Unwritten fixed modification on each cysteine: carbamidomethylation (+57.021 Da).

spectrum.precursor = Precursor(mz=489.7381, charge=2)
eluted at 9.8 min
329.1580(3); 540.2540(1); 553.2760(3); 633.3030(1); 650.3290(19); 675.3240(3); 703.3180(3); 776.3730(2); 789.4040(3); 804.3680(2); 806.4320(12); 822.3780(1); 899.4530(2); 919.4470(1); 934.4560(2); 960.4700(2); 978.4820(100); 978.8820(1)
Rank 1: GDRPGGYTR
Confidence: 0.99
Modifications: none | Molecular formula: C40H63N15O14 | Monoisotopic mass: 977.4679 Da | Error: -6.4 ppm | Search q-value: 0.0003 | Source protein: Large ribosomal subunit protein bL17 (rplQ, A5FN14) | Position in protein: 88-96 | Taxon: Flavobacterium johnsoniae | Measured neutral mass: 977.462 Da | Peptide ends: one end was not made by the enzyme
Annotated peaks: [(329.1580, "b3"), (540.2540, "b6"), (553.2760, "y5"), (633.3030, "y6-NH3"), (650.3290, "y6"), (675.3240, "a7"), (703.3180, "b7"), (776.3730, "a8"), (789.4040, "y7-NH3"), (804.3680, "b8"), (806.4320, "y7"), (978.4820, "precursor")]

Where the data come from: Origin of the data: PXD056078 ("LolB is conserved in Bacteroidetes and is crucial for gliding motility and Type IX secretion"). This sample is of Flavobacterium johnsoniae origin. The digest was prepared with trypsin. Instrument = timsTOF Pro.